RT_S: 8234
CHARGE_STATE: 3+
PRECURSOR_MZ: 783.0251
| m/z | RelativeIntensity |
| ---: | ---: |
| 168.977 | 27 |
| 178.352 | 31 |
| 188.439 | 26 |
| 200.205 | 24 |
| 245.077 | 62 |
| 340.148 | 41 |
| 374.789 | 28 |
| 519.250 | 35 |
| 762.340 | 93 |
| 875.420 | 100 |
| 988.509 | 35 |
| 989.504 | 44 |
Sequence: (-17.03)-QIDEEGIEDAFELLNETNER
Est. probability: 90%
Chemical formula: C99H151N25O41 | Share of listed intensity explained: 75% | Cleavages seen: 5 of 19 | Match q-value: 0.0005 | Order taken from the database: Q1-D3, E4-E12, N15-E16, T17-R20
Peak assignments:
| m/z | ion |
|---|---|
| 245.077 | int(DE) |
| 340.148 | b(3) |
| 519.250 | y(4) |
| 762.340 | y(6) |
| 875.420 | y(7) |
| 988.509 | y(8) |
| 989.504 | y(8) M+1 |

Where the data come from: Species: Arabidopsis thaliana. Digest: trypsin.